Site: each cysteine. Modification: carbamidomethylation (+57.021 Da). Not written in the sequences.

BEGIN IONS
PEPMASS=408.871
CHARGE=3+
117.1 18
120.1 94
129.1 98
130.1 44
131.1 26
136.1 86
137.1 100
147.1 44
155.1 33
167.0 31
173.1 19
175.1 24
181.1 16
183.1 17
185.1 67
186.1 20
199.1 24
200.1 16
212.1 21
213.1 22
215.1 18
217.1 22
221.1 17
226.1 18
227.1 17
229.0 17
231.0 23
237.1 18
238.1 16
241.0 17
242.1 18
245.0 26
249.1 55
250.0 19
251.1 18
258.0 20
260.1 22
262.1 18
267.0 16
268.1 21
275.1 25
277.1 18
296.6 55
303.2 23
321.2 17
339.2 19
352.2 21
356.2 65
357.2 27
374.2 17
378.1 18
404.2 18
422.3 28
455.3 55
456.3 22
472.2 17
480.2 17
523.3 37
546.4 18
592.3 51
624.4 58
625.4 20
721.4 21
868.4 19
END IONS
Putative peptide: VQEFEHVNGR[+10.0083] (near certain, 98%)
Monoisotopic mass: 1223.5923 Da | Bonds covered: 7 of 9 | Source protein: Chromodomain-helicase-DNA-binding protein 4 (CHD4, Q14839) | Observed mass: 1223.591 Da
Identified fragments:
* 120.1 = imm F
* 167.0 = y1-H2O
* 185.1 = y1
* 242.1 = y2
* 296.6 = y5^2
* 339.2 = b3-H2O or y3-NH3
* 356.2 = y3
* 455.3 = y4
* 456.3 = y4 13C
* 592.3 = y5
* 721.4 = y6
* 868.4 = y7

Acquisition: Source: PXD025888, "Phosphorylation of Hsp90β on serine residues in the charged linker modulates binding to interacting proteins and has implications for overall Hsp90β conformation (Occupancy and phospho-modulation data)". This one is from Homo sapiens. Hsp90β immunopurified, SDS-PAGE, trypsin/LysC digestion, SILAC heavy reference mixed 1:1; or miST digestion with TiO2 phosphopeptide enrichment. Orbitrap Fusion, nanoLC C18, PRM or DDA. Recorded on Orbitrap Fusion. Fragment m/z values are accurate only to about 0.5.